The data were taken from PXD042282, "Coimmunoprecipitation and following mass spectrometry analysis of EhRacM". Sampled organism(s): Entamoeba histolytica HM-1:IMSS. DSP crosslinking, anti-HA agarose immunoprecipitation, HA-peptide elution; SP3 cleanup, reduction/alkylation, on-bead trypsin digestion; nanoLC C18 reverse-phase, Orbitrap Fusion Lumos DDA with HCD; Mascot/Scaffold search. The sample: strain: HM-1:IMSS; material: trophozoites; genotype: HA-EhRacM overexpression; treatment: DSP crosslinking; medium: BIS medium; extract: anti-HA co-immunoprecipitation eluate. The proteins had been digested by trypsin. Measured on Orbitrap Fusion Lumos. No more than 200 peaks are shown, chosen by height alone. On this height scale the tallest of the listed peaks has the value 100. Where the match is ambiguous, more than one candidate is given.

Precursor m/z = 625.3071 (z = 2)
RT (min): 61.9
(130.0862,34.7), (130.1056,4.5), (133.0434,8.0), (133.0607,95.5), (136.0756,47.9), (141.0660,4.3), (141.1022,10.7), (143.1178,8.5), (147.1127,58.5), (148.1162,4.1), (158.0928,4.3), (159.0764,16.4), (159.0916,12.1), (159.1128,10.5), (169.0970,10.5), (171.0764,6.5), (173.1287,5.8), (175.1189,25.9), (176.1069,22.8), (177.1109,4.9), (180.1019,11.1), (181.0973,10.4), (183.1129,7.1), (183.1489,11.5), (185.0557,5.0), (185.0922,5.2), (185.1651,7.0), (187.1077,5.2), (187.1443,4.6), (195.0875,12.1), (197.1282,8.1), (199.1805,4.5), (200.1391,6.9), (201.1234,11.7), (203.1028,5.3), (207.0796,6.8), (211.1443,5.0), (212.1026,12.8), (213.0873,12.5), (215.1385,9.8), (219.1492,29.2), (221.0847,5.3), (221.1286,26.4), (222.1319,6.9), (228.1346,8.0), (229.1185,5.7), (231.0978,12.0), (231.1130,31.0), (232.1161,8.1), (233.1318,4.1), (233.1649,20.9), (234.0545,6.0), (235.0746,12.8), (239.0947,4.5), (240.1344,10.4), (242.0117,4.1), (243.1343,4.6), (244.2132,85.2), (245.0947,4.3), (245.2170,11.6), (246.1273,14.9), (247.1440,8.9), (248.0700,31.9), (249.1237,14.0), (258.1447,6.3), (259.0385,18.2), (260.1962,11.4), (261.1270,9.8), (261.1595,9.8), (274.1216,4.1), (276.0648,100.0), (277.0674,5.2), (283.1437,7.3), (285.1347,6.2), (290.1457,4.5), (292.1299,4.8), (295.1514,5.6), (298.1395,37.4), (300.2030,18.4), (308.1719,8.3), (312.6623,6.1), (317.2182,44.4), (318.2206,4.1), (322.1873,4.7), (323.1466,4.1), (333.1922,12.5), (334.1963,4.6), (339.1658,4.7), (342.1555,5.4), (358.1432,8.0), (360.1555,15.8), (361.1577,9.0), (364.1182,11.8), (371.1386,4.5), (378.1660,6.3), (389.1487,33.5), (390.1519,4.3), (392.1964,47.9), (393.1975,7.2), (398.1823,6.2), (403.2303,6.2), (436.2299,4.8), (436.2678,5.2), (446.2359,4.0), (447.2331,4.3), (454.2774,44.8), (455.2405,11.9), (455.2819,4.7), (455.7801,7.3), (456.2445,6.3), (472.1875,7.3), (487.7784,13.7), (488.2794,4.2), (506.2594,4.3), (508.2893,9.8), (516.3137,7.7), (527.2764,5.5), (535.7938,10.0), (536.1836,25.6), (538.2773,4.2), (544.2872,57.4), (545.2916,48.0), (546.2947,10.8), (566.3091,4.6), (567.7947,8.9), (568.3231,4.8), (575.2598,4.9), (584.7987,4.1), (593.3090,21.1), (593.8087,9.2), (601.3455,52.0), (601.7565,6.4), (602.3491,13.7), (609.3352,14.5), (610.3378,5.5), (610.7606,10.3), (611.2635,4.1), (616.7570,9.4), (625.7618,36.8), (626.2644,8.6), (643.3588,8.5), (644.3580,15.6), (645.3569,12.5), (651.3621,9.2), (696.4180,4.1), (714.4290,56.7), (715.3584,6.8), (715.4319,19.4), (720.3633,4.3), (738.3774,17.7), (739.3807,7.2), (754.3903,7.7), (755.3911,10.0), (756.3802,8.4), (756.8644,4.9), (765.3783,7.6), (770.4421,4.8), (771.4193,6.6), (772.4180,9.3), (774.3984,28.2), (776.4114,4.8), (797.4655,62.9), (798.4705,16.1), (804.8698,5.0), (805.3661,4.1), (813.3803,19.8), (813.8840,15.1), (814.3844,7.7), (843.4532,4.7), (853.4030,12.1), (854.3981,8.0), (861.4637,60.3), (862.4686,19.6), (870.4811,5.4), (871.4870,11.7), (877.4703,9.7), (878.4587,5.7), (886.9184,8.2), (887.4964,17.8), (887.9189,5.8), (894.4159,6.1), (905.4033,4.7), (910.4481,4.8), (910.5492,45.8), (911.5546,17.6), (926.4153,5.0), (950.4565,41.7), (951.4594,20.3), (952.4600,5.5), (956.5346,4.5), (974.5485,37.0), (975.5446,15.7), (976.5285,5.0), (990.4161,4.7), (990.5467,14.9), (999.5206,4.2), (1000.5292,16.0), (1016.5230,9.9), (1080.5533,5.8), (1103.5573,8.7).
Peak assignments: [(147.1127, "y1 +K"), (260.1962, "y2 +L"), (317.2182, "y3 +G"), (454.2774, "y4 +H"), (601.3455, "y5 +F"), (714.4290, "y6 +I"), (861.4637, "y7 +M[Oxidation]"), (974.5485, "y8 +L"), (487.7784, "y8++"), (567.7947, "y9++ +C[Carbamidomethyl]"), (276.0648, "b2 +DC[Carbamidomethyl]"), (389.1487, "b3 +L"), (536.1836, "b4 +M[Oxidation]"), (990.4161, "b8"), (130.0862, "y1-NH3"), (436.2678, "y4-H2O"), (797.4655, "y7-CH4SO"), (910.5492, "y8-CH4SO"), (455.7801, "y8-CH4SO++"), (535.7938, "y9-CH4SO++"), (371.1386, "b3-H2O"), (472.1875, "b4-CH4SO"), (926.4153, "b8-CH4SO"), (248.0700, "a2"), (593.3090, "prec-CH4SO++"), (308.1719, "int. HGL"), (342.1555, "int. FHG"), (455.2405, "int. IFHG"), (133.0434, "imm C(cam)"), (148.1162, "y1 13C"), (277.0674, "b2 13C"), (318.2206, "y3 13C"), (390.1519, "b3 13C"), (455.2819, "y4 13C"), (456.2445, "int. IFHG 13C"), (488.2794, "y8++ 13C"), (593.8087, "prec-CH4SO++ 13C"), (602.3491, "y5 13C"), (715.4319, "y6 13C"), (798.4705, "y7-CH4SO 13C"), (862.4686, "y7 13C"), (911.5546, "y8-CH4SO 13C"), (975.5446, "y8 13C")]
Putative peptide: DC[Carbamidomethyl]LM[Oxidation]IFHGLK, firm, 99%
Intensity explained: 35% | Cleavages seen: 9 of 9 | Observed mass: 1248.600 Da | Order not shown by the fragments: none
Probably co-isolated: FTEVQVPNWK/2 at m/z 624.33, with b2 249.1237, y2 333.1922, b3 378.1660, y3 447.2331, y4 544.2872, y5 643.3588, y6 771.4193, y7 870.4811, y8 999.5206